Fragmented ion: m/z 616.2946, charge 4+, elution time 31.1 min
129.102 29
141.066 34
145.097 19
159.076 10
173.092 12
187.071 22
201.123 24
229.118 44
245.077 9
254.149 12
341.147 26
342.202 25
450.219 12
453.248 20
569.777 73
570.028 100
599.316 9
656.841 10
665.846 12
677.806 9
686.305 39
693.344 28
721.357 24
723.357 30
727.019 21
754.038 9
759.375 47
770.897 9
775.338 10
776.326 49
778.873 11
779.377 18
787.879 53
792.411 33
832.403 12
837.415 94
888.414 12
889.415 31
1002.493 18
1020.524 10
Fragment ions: 129.102 y1-H2O; 159.076 a2; 173.092 y3-H2O^2; 187.071 b2; 341.147 int(PEN); 450.219 y4; 453.248 y8^2; 569.777 y21^4; 570.028 y21^4 iso1; 693.344 y6; 727.019 y20^3; 759.375 y21^3; 792.411 y7; 837.415 b8-H2O; 1020.524 y9
Candidate: ADPENIKSEGDGTQDIVDKSSEK
How sure: 0.90
Intensity explained: 50%
Protein: Telomere-associated protein RIF1 (RIF1, Q5UIP0)
Taxon: Homo sapiens

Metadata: Sample origin: Homo sapiens. Protease for the digest: trypsin. The technique used to fragment the peptides was HCD.